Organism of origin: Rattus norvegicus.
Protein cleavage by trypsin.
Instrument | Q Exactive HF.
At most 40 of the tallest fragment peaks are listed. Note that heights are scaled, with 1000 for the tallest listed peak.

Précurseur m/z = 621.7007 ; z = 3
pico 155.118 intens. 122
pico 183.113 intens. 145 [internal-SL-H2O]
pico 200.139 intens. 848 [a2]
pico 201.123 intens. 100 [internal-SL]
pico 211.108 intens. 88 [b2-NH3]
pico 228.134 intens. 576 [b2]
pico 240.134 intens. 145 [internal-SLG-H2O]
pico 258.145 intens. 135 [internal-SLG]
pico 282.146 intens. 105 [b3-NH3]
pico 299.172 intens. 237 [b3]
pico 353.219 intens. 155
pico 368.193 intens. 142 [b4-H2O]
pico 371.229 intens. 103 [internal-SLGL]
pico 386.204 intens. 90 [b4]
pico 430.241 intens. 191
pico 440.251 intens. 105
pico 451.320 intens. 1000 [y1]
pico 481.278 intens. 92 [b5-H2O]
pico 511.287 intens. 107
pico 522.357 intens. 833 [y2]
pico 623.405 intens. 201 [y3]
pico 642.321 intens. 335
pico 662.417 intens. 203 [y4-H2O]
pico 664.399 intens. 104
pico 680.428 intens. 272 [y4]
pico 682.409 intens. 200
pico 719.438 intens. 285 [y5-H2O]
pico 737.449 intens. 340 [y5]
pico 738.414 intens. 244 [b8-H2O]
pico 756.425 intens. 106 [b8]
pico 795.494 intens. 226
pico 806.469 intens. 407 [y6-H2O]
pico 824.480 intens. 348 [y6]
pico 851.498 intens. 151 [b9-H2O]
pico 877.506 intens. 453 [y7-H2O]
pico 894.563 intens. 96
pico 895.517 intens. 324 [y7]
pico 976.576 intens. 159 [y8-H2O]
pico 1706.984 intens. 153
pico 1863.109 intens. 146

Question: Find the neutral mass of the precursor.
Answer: 1862.080 Da, from (m/z − 1.00728) × 3.

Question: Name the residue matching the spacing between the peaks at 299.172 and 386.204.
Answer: With a residue mass of 87.032, serine (S) matches the gap of 87.032.

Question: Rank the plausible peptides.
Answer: NLASLGLSLVASGGTAK(tmtpro), 0.99

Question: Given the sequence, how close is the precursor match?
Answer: A theoretical m/z of 621.7005 puts the error at +0.3 ppm.

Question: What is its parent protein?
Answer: Bifunctional purine biosynthesis protein ATIC (Atic, O35567), residues 23 to 39.

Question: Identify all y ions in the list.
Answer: y1, y2, y3, y4, y5, y6 and y7.